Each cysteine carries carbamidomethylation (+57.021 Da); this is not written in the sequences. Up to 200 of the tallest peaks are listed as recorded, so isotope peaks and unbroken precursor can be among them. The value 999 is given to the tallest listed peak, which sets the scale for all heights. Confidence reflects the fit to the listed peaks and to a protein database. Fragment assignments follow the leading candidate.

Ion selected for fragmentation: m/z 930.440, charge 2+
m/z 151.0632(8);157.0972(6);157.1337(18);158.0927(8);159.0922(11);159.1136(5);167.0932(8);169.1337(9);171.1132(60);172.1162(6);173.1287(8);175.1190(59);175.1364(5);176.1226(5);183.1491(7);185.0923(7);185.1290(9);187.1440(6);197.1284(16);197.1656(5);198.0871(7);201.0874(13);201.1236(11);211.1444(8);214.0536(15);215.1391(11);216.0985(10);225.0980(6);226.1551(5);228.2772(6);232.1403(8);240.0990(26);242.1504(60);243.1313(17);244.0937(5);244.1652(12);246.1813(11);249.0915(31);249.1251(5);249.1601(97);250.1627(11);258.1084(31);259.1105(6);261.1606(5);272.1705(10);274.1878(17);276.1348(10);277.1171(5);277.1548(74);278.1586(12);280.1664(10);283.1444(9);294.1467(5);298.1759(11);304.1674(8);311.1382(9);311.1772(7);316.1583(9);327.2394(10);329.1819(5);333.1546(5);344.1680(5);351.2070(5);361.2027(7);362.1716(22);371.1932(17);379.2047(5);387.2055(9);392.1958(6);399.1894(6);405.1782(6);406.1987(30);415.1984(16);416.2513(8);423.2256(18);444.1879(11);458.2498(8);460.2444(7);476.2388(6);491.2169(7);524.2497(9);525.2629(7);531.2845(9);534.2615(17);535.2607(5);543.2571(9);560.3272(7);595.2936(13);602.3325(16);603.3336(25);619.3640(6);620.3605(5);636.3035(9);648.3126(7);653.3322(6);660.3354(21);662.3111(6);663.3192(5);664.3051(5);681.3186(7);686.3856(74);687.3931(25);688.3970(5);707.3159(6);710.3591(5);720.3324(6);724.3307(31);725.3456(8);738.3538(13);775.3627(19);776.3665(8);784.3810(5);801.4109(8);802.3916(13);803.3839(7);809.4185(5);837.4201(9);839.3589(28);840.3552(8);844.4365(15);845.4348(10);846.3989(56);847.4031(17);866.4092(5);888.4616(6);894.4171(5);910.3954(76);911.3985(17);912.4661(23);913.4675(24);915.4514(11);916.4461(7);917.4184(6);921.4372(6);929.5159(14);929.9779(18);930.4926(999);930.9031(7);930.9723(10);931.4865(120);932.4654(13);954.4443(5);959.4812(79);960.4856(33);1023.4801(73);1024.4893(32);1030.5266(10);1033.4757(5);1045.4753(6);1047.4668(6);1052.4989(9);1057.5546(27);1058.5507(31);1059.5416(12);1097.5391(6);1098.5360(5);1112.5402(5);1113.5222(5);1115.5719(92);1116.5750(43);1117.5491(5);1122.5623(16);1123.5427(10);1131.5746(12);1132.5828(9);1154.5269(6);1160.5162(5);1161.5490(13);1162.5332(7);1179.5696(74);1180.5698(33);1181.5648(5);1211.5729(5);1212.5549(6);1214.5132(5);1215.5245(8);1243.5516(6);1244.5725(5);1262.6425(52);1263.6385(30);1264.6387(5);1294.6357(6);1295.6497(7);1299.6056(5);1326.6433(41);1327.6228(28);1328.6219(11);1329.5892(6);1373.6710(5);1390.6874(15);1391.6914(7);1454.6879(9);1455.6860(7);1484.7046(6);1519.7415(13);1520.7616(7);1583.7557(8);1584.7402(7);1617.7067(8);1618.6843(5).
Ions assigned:
  175.1190 y1
  524.2497 y4
  595.2936 y5
  724.3307 y6
  839.3589 y7
  910.3954 y8
  1023.4801 y9
  1122.5623 y10
  1179.5696 y11
  1326.6433 y12
  1454.6879 y13
  1583.7557 y14
  277.1548 b2
  406.1987 b3
  534.2615 b4
  681.3186 b5
  738.3538 b6
  837.4201 b7
  158.0927 y1-NH3
  660.3354 y6-CH4SO
  707.3159 y6-NH3
  775.3627 y7-CH4SO
  846.3989 y8-CH4SO
  959.4812 y9-CH4SO
  1058.5507 y10-CH4SO
  1115.5719 y11-CH4SO
  1161.5490 y11-H2O
  1162.5332 y11-NH3
  1262.6425 y12-CH4SO
  1519.7415 y14-CH4SO
  664.3051 b5-NH3
  720.3324 b6-H2O
  249.1601 a2
  653.3322 a5
  809.4185 a7
  921.4372 p-H2O²⁺
  304.1674 int. FGV
  333.1546 int. QFG
  371.1932 int. LEQ
  405.1782 int. EQF
  176.1226 y1 M+1
  250.1627 a2 M+1
  278.1586 b2 M+1
  535.2607 b4 M+1
  776.3665 y7-CH4SO M+1
  840.3552 y7 M+1
  847.4031 y8-CH4SO M+1
  911.3985 y8 M+1
  960.4856 y9-CH4SO M+1
  1024.4893 y9 M+1
  1116.5750 y11-CH4SO M+1
  1180.5698 y11 M+1
  1181.5648 y11 M+2
  1263.6385 y12-CH4SO M+1
  1264.6387 y12-CH4SO M+2
  1455.6860 y13 M+1
Likeliest peptide: YLEQFGVIADEATTM[Oxidation]R
Estimated confidence: 90%
Bonds covered: 12 of 15
Precursor neutral mass: 1858.865 Da
Stretches of unproven order: Y1-L2, T13-M15

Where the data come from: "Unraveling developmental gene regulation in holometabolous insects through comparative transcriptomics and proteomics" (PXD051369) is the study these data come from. The sample was taken from Bombyx mori. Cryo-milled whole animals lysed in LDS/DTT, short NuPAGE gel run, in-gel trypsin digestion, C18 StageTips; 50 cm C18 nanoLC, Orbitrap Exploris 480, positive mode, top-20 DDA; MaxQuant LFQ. The enzyme used for digestion was trypsin. How were the spectra acquired? On Orbitrap Exploris 480, using HCD.